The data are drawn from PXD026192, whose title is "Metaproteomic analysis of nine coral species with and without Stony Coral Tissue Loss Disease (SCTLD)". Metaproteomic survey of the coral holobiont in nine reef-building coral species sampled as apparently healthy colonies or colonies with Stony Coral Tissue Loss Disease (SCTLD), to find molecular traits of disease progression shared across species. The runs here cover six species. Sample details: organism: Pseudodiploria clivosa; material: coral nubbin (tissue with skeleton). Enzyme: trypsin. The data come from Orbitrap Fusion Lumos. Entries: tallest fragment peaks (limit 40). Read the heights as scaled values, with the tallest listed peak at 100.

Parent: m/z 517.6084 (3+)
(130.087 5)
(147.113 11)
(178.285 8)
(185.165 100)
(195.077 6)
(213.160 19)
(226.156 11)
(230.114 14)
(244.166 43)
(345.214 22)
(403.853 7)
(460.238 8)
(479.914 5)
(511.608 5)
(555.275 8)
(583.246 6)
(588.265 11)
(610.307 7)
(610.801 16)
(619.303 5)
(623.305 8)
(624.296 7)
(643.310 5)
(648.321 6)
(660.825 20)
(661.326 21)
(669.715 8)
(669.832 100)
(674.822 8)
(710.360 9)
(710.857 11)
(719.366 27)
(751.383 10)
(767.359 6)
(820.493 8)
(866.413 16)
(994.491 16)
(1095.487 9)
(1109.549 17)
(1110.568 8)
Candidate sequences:
  LVTQDKN[Deamidated]KYN[Deamidated]TPK (0.95)
Chemical formula: C68H111N17O24; Monoisotopic mass: 1549.7988 Da; Mass error: +3.0 ppm; Matched intensity: 77%; Observed mass: 1549.803 Da; Stretches of unproven order: D5-K8
Peak annotations: 130.09 (y1-NH3), 147.11 (y1), 185.17 (a2), 213.16 (b2), 226.16 (y2-H2O), 230.11 (int TQ), 244.17 (y2), 345.21 (y3), 460.24 (y4), 479.91 (y12 3+), 511.61 (prec-H2O 3+), 555.28 (y9 2+), 610.31 (y10-H2O 2+), 610.80 (y10-NH3 2+), 619.30 (y10 2+), 623.31 (y5), 660.83 (y11-H2O 2+), 661.33 (y11-H2O 2+ iso1), 669.83 (y11 2+), 710.36 (y12-H2O 2+), 710.86 (y12-NH3 2+), 719.37 (y12 2+), 1109.55 (y9)